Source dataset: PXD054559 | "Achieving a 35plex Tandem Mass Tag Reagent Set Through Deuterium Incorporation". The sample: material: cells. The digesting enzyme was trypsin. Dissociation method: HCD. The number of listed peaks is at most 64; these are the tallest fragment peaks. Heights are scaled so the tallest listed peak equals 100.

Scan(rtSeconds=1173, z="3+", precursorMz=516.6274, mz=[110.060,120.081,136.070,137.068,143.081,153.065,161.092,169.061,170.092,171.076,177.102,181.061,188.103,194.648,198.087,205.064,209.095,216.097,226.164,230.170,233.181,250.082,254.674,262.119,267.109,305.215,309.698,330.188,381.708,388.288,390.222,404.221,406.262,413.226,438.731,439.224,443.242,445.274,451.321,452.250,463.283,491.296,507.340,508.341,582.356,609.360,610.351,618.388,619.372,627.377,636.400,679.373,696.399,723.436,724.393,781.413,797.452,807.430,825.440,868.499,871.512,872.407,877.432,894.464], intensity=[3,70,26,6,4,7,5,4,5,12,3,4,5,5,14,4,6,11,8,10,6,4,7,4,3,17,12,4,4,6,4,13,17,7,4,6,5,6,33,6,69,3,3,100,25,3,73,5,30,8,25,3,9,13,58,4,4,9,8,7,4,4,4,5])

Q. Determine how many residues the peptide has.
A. Residue count: 9.

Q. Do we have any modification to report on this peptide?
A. Yes, namely a TMTpro tag on the N-terminus and a TMTpro tag on K9.

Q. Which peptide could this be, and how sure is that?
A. (+304.21)-TGFNTSQGK(+304.21)
Probability correct: 99%
Alternative assignments: none found

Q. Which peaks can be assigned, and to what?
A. {"120.081": "immonium F", "188.103": "internal NT-CO", "198.087": "internal NT-H2O", "216.097": "internal NT", "226.164": "y1++", "254.674": "y2++", "262.119": "internal FN", "305.215": "cleaved tag", "406.262": "b1", "445.274": "b2-H2O", "451.321": "y1", "463.283": "b2", "508.341": "y2", "582.356": "a3", "610.351": "b3", "618.388": "y3-H2O", "619.372": "y3-NH3", "636.400": "y3", "696.399": "a4", "723.436": "y4", "724.393": "b4", "797.452": "a5", "807.430": "b5-H2O", "825.440": "b5", "894.464": "b6-H2O"}